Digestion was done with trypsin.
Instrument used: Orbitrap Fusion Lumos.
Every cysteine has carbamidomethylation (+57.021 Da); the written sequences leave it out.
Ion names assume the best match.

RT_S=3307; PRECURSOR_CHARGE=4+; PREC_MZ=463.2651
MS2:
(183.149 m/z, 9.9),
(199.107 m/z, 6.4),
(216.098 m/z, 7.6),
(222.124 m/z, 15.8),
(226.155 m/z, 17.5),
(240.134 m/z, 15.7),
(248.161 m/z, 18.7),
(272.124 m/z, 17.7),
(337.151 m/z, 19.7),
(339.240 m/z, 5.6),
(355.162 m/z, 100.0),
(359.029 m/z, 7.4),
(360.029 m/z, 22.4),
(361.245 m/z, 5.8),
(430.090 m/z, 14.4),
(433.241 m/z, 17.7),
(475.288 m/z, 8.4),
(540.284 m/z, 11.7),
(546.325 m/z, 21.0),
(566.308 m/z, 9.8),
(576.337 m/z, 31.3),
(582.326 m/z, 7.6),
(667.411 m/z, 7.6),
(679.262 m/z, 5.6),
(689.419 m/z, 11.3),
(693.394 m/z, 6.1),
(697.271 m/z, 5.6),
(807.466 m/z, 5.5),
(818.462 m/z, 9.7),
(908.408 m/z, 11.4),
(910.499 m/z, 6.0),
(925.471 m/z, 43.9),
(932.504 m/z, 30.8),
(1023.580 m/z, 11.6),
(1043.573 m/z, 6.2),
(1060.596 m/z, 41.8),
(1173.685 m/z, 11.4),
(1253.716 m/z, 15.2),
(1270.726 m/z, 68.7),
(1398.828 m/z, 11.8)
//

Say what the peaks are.
248.161 y2 | 361.245 y3 | 475.288 y4 | 576.337 y5 | 689.419 y6 | 818.462 y7 | 932.504 y8 | 1060.596 y9 | 1173.685 y10 | 1398.828 y12 | 240.134 b2 | 355.162 b3 | 1043.573 y9-17 | 1253.716 y11-17 | 222.124 b2-18 | 337.151 b3-18 | 216.098 internal TN | 226.155 internal PK | 339.240 internal KPL | 582.326 internal PLKNE

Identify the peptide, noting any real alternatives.
(-17.03)-QKDPKPLKNEITNLTK
Confidence: 99%
Next best: none in contention

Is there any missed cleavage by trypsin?
2 missed: after K2 and K8.

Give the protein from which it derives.
MICOS complex subunit MIC60 (g.31312, A0A1B6F4T9, Cuerna arida), residues 437 to 452 (shared; other genes: 1).

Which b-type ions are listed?
b2 and b3.

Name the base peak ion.
The peak at m/z 355.162 belongs to b3, i.e. the first 3 residues (QKD), charge 1+.